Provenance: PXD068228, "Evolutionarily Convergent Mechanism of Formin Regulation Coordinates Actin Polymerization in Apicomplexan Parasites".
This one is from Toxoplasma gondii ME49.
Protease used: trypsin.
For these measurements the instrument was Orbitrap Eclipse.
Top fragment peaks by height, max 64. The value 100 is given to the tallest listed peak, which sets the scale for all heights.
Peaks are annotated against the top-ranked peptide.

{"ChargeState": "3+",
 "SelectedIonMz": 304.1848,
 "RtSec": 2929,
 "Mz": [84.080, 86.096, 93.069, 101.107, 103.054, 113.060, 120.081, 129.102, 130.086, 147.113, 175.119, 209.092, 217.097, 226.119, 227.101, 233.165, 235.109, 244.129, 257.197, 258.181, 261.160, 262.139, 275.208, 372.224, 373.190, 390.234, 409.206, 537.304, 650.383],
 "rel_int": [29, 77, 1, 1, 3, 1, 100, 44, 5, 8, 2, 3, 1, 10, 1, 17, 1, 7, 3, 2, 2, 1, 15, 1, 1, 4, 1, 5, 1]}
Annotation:
y1 +K	147.113
y2 +K	275.208
y3 +D	390.234
y4 +F	537.304
y5 +I	650.383
b2 +LF	261.160
y1-H2O	129.102
y1-NH3	130.086
y2-H2O	257.197
y2-NH3	258.181
y3-H2O	372.224
a2	233.165
internal DK	244.129
K-NH3 immonium	84.080
L/I immonium	86.096
K immonium	101.107
F immonium	120.081
Match: LFIFDKK (0.99)
Precursor error: +0.2 ppm
Bond coverage: 5 of 6
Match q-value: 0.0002
Species: Toxoplasma gondii
Neutral mass: 909.533 Da